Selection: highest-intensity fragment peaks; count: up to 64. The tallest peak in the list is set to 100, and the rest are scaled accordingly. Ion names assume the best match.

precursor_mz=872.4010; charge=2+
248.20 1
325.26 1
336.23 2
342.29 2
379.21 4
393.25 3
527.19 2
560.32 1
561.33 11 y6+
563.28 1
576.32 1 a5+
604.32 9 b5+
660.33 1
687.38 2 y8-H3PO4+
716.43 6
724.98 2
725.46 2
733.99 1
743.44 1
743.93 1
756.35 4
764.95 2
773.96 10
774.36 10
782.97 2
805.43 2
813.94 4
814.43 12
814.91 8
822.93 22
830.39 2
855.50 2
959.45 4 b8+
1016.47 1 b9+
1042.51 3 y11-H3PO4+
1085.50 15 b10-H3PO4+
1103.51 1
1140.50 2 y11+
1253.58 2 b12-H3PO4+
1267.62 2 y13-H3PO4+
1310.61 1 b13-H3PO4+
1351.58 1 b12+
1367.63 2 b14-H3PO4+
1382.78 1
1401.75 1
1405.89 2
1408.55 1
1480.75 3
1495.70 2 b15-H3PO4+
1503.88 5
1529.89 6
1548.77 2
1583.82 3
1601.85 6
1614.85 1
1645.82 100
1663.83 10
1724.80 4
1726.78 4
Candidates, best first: {"R(+6.02)SEPQPEEGS(+79.97)PAGGQK(+4.03)": "99%"}
Modified residues: a heavy SILAC label on R1, phosphorylation on S10 and a SILAC label on K16; Molecular formula: C61[13C]6H105[2H]4N22O30P; Precursor error: +0.3 ppm; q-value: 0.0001

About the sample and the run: The origin of the sample is Homo sapiens. Digest: trypsin. Which instrument? Q Exactive HF-X. The peak lists were processed by MaxQuant, which moves fragments of known charge to their 1+ m/z.